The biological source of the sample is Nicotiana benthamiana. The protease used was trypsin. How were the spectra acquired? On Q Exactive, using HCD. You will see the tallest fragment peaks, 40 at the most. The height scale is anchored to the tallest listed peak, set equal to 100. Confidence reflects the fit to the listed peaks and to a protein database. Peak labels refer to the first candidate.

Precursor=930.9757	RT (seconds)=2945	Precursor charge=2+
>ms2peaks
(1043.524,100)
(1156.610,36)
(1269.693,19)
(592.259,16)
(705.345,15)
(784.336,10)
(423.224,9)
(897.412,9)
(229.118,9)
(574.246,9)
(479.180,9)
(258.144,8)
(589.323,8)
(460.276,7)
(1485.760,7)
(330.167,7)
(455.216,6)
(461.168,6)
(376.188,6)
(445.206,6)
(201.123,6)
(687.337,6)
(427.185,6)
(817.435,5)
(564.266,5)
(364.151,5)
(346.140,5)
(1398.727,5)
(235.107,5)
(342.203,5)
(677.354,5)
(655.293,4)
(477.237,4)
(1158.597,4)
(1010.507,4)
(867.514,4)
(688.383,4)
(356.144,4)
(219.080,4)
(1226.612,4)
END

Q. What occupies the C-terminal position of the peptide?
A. That is lysine (K).

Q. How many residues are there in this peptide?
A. 16 amino acid residues.

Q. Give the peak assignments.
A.
460.276 → y4
589.323 → y5
688.383 → y6
817.435 → y7
1043.524 → y9
1156.610 → y10
1269.693 → y11
1398.727 → y12
1485.760 → y13
229.118 → b2
376.188 → b3
592.259 → b5
705.345 → b6
445.206 → b4-H2O
574.246 → b5-H2O
687.337 → b6-H2O
201.123 → a2
564.266 → a5
677.354 → a6
235.107 → internal-FS
330.167 → internal-SEI
346.140 → internal-FSE-H2O
356.144 → internal-PEE
364.151 → internal-FSE
455.216 → internal-PEEV
477.237 → internal-FSEI
479.180 → internal-DFSE
655.293 → internal-PEEVEA

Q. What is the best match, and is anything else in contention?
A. LDFSEILPEEVEAELK (0.99)

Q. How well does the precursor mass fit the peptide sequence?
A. With a calculated m/z of 930.9775, the error comes to -1.9 ppm.

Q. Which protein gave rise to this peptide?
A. Probable nucleolar protein 5-2 (LOC104220418, A0A1U7VTB3, Nicotiana sylvestris), residues 218 to 233 (other genes whose proteins hold it: 2).

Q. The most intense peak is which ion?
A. Peak m/z 1043.524 -> y9: the last 9 residues (PEEVEAELK), charge 1+.